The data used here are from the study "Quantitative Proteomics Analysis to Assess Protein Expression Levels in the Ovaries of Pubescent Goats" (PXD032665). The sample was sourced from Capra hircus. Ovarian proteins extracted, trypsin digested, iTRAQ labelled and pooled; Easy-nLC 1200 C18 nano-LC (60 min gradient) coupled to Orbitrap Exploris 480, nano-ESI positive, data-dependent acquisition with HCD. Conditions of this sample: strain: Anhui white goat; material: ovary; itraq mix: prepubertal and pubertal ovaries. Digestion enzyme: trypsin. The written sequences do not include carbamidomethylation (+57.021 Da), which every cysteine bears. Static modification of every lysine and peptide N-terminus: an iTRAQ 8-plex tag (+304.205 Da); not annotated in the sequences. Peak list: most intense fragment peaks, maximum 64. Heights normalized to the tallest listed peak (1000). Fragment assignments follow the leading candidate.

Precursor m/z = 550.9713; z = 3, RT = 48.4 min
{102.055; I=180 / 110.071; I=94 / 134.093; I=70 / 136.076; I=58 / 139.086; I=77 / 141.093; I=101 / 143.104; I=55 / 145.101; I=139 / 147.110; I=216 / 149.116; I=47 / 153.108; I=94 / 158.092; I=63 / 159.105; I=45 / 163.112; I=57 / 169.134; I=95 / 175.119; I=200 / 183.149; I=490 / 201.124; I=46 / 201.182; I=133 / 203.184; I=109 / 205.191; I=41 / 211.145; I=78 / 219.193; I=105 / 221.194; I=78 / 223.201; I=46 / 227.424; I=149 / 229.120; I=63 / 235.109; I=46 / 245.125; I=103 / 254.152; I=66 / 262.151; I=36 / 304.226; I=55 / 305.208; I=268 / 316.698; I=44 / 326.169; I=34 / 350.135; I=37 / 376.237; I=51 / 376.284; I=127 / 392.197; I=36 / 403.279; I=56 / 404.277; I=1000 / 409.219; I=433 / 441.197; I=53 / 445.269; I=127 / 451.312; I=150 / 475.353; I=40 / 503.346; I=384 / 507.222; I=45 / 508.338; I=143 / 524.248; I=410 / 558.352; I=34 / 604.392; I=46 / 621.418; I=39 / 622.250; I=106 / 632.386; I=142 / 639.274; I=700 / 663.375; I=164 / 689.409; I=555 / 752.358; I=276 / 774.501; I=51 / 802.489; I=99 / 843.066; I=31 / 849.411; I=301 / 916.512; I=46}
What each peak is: y1 +R 175.12; y2 +S 262.15; y3 +F 409.22; y4 +D 524.25; y5 +N(+0.98) 639.27; y6 +I 752.36; y7 +P 849.41; b1 +V 404.28; b2 +V 503.35; b3 +E 632.39; b4 +G 689.41; b5 +L 802.49; y1-17 158.09; y2-17 245.13; y3-17 392.20; y4-17 507.22; y5-17 622.25; a1 376.28; a2 475.35; a3 604.39; a5 774.50; internal-LP-28 183.15; internal-VE-28 201.12; internal-LP 211.15; internal-VE 229.12; internal-FS 235.11; internal-PIN(+0.98) 326.17; internal-DFS 350.14; internal-PIN(+0.98)D 441.20; imm(E) 102.06
Possible identities:
1. VVEGLPIN(+0.98)DFSR: 0.99
Modifications: deamidation on N8; Calculated mass: 1649.8931 Da; Precursor mass error: -0.6 ppm; Cleavages seen: 11 of 11; Neutral mass: 1649.892 Da; Order not fixed by the main ion series: none